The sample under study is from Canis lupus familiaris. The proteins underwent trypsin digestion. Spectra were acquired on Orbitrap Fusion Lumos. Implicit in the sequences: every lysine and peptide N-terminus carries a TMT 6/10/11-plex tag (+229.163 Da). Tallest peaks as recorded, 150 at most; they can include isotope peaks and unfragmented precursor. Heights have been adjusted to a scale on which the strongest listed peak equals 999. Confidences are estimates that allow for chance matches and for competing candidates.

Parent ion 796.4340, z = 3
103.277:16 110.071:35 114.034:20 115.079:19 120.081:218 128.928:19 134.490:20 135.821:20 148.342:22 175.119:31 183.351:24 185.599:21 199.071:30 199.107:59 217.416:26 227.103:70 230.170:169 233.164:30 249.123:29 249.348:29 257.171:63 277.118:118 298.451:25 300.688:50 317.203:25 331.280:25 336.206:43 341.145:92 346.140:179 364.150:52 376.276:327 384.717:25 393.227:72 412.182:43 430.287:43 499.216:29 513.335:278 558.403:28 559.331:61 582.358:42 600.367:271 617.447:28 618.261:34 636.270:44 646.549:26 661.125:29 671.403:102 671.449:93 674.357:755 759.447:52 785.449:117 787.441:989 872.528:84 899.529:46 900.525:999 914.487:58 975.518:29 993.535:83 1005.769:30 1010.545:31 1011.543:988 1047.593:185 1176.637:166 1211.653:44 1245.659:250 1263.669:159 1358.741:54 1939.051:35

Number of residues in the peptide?
Peptide length = 17 residues.

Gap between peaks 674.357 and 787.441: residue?
They sit 113.084 apart, and that matches leucine or isoleucine (L/I) (residue mass 113.084).

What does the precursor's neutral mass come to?
Computed: 2386.280 Da. Method: (m/z − 1.00728) × 3.

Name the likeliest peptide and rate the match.
SLEDLIFESLPENASHK, 99%

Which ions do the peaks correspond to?
110.071 imm H; 120.081 imm F; 199.107 internal PE-CO; 227.103 internal PE; 230.170 tag ion; 249.123 internal FE-CO; 257.171 y2++; 277.118 internal FE; 300.688 y3++; 317.203 b1; 336.206 y4++; 341.145 internal PEN; 346.140 internal FES-H2O; 364.150 internal FES; 376.276 y1; 384.717 y5-NH3++; 393.227 y5++; 412.182 internal PENA; 430.287 b2; 499.216 internal PENAS; 513.335 y2; 559.331 b3; 582.358 y3-H2O; 600.367 y3; 636.270 internal PENASH; 671.403 y4; 674.357 b4; 759.447 a5; 785.449 y5; 787.441 b5; 872.528 a6; 900.525 b6; 914.487 y6; 993.535 y7-H2O; 1011.543 y7; 1047.593 b7; 1176.637 b8; 1211.653 y9; 1245.659 b9-H2O; 1263.669 b9; 1358.741 b10-H2O

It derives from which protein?
arginyltransferase (ATE1, A0A8I3P9C9), residues 534 to 550 (not unique: other genes encoding it, 6).